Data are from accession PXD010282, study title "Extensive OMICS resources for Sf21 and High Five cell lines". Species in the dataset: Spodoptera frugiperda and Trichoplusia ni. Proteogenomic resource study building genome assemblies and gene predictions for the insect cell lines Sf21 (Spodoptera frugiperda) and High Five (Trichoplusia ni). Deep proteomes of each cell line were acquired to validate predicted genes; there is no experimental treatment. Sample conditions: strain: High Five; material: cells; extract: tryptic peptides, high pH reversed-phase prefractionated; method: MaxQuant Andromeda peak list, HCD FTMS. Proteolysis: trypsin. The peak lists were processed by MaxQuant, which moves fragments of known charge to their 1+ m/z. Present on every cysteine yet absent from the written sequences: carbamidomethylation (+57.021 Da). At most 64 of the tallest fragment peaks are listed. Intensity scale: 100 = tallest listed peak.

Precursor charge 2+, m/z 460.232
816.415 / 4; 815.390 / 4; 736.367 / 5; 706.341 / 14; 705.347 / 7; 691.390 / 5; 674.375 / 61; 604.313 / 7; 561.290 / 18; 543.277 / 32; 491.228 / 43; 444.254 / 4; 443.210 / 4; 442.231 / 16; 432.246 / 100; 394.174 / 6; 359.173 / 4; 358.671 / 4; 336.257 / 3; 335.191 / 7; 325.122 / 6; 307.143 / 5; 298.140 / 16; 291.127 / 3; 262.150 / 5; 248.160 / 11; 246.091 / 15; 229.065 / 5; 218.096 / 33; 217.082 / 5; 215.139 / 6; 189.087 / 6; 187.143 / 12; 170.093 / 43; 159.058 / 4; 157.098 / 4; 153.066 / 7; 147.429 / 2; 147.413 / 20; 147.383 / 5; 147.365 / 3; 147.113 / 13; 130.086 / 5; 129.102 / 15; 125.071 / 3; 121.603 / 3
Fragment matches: y1 +K 147.11 | y2 +T 248.16 | y3 +S 335.19 | y4 +P 432.25 | y5 +E 561.29 | y6 +L 674.38 | b2 +NM 246.09 | b3 +L 359.17 | y1-H2O 129.10 | y1-NH3 130.09 | y5-H2O 543.28 | b2-NH3 229.07 | a2 218.10 | int. ST 189.09
Candidate sequences:
  NMLEPSTK [99%]
Mods: none; Molecular formula: C38H66N10O14S; Calculated monoisotopic mass: 918.4481 Da; Explained intensity: 54%; Backbone bonds with an ion: 6 of 7; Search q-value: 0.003; Measured neutral mass: 918.449 Da